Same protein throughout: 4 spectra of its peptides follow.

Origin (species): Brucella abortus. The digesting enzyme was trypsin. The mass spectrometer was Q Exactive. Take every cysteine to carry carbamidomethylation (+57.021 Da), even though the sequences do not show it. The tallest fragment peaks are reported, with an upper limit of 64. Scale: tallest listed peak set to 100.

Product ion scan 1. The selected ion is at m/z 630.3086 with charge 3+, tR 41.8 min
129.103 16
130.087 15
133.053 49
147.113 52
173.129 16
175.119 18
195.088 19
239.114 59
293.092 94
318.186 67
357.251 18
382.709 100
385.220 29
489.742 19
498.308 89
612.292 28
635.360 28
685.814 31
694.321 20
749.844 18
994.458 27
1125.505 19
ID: RVEIHEMTMQDQIMK (confidence 99%)
Peak annotations:
* 129.103 = y(1)-H2O
* 130.087 = y(1)-NH3
* 147.113 = y(1)
* 318.186 = b(5)++
* 382.709 = b(6)++
* 385.220 = b(3)
* 489.742 = b(8)-H2O++
* 498.308 = b(4)
* 635.360 = b(5)
* 685.814 = b(11)++
* 749.844 = b(12)++
* 994.458 = y(8)
* 1125.505 = y(9)

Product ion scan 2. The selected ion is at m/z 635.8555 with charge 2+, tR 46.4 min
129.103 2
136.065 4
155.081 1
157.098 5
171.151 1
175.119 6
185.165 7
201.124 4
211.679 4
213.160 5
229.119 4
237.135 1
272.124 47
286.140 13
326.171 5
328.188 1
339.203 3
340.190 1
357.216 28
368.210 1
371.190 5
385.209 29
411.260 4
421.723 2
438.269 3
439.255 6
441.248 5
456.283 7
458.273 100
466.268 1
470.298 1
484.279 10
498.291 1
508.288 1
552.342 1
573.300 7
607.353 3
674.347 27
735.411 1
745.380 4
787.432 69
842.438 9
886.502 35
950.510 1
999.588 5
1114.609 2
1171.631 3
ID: VGDLVITDPSVR (confidence 99%)
Peak annotations:
* 129.103 = a(2)
* 157.098 = b(2)
* 175.119 = y(1)
* 185.165 = internal LV-CO
* 201.124 = internal DL-CO
* 213.160 = internal LV
* 229.119 = internal DL
* 272.124 = b(3)
* 286.140 = internal GDL
* 328.188 = internal DLV
* 357.216 = a(4)
* 385.209 = b(4)
* 441.248 = y(4)-NH3
* 456.283 = a(5)
* 458.273 = y(4)
* 466.268 = b(5)-H2O
* 484.279 = b(5)
* 573.300 = y(5)
* 674.347 = y(6)
* 787.432 = y(7)
* 886.502 = y(8)
* 999.588 = y(9)
* 1114.609 = y(10)
* 1171.631 = y(11)

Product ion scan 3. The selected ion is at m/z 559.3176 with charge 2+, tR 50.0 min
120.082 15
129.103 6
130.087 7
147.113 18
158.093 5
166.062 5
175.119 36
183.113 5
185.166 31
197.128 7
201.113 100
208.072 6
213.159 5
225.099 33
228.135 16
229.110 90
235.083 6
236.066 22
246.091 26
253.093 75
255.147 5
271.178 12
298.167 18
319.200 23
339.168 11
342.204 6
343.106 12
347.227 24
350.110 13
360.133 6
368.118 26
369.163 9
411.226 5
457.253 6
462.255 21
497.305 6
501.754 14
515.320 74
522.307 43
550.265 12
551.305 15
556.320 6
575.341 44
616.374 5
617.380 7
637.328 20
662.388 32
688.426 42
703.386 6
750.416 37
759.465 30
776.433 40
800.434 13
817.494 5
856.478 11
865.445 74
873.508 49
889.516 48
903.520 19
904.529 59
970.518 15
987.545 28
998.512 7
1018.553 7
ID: VEINFPVTAK (confidence 99%)
Peak annotations:
* 120.082 = imm(F)
* 129.103 = y(1)-H2O
* 130.087 = y(1)-NH3
* 147.113 = y(1)
* 319.200 = y(3)
* 342.204 = b(3)
* 497.305 = y(5)-H2O
* 515.320 = y(5)
* 662.388 = y(6)
* 776.433 = y(7)
* 889.516 = y(8)
* 1018.553 = y(9)
Likely co-fragmented peptide: MNNALLDSIK, 2+, precursor 559.80. Ions: b(2) 246.091, y(3) 347.227, b(3) 360.133, y(4) 462.255, y(5) 575.341, y(6) 688.426, y(7) 759.465, y(8) 873.508, y(9) 987.545

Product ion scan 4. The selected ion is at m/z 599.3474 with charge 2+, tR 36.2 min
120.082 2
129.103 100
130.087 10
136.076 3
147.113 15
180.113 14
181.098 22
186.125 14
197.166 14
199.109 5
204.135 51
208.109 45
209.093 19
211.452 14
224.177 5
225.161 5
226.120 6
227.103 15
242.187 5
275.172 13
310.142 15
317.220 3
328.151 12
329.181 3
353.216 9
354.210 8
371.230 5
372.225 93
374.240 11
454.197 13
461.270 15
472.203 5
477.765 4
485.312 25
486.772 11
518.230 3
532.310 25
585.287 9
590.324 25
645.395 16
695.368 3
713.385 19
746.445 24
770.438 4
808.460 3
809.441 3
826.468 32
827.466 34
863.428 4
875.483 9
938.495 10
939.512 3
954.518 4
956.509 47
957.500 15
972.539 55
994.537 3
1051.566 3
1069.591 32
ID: KLEGGLDLPAGK (confidence 99%)
Peak annotations:
* 129.103 = y(1)-H2O
* 130.087 = y(1)-NH3
* 147.113 = y(1)
* 186.125 = y(2)-H2O
* 204.135 = y(2)
* 224.177 = b(2)-H2O
* 225.161 = b(2)-NH3
* 242.187 = b(2)
* 275.172 = y(3)
* 353.216 = b(3)-H2O
* 371.230 = b(3)
* 372.225 = y(4)
* 485.312 = y(5)
* 695.368 = b(7)-H2O
* 713.385 = b(7)
* 770.438 = y(8)
* 808.460 = b(8)-H2O
* 809.441 = b(8)-NH3
* 826.468 = b(8)
* 827.466 = y(9)
* 938.495 = y(10)-H2O
* 956.509 = y(10)
* 1069.591 = y(11)
Likely co-fragmented peptide: QPPETIASGLGK, 2+, precursor 599.33. Ions: b(2) 226.120, y(3) 317.220, y(4) 374.240, y(5) 461.270, y(6) 532.310, y(7) 645.395, y(8) 746.445, y(9) 875.483, y(10) 972.539

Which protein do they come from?
YncI copper-binding domain-containing protein (BruAb1_0054, Q57FW2).

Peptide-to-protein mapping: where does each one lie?
VGDLVITDPSVR (200-211), RVEIHEMTMQDQIMK (246-260), KLEGGLDLPAGK (263-274), VEINFPVTAK (312-321).

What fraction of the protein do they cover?
Covered residues: 49/334 (15%).